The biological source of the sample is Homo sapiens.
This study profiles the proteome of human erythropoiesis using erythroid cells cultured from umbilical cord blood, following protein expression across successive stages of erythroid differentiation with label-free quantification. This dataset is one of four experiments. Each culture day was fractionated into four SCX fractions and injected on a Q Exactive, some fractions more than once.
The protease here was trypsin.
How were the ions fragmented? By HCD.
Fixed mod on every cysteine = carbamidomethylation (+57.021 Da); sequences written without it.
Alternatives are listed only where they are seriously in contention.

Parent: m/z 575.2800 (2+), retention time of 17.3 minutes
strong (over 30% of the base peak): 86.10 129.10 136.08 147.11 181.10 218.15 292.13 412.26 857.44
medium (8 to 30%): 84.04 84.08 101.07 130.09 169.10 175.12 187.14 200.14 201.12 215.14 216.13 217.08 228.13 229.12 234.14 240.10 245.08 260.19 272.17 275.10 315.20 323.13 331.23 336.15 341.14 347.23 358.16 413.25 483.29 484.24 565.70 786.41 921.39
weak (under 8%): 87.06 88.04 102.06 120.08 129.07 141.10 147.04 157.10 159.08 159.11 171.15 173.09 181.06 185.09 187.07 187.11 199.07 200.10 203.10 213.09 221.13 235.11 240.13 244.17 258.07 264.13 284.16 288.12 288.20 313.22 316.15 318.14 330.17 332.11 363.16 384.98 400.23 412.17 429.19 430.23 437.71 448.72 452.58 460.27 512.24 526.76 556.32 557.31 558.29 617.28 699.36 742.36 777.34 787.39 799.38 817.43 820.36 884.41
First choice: YQASSEAPPAK at M+1 (90%)
Modifications: none | Cleavages seen: 8 of 10 | From protein: ATP-dependent DNA helicase DDX31 (DDX31, Q9H8H2) | Protein's organism: Homo sapiens | Neutral mass: 1148.545 Da (M+1 peak) | Order not fixed by the main ion series: Y1-Q2, S5-E6
Peak identities: 84.04 immonium E-H2O; 84.08 immonium K-NH3; 101.07 immonium Q; 102.06 immonium E; 129.10 y1-H2O; 130.09 y1-NH3; 136.08 immonium Y; 147.11 y1; 200.14 y2-H2O; 201.12 y2-NH3; 218.15 y2; 264.13 a2; 275.10 b2-NH3; 292.13 b2; 315.20 y3; 363.16 b3; 412.26 y4; 483.29 y5; 484.24 y10-H2O++; 699.36 y7; 786.41 y8; 857.44 y9